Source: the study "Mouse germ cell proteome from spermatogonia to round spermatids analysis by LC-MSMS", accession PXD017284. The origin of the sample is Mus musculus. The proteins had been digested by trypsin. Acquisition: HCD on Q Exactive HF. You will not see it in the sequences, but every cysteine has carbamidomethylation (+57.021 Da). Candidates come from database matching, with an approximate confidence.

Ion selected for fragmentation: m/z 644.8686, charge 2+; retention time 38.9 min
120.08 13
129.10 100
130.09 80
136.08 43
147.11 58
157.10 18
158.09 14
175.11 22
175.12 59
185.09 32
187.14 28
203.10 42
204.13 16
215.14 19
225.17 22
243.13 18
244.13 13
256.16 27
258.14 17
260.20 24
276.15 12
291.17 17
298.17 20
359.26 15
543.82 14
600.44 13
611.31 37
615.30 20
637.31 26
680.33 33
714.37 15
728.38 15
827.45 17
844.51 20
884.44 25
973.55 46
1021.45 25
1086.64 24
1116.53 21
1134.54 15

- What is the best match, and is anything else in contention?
  TTIEEDKIVLK
Reliability: 0.99

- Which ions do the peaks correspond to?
  147.11: y1, 260.20: y2, 359.26: y3, 600.44: y5, 844.51: y7, 973.55: y8, 1086.64: y9, 543.82: y9²⁺, 203.10: b2, 129.10: y1-H2O, 130.09: y1-NH3, 185.09: b2-H2O, 298.17: b3-H2O, 175.11: a2

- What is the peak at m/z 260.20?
  m/z 260.20 is y2: the last 2 residues (LK), charge 1+.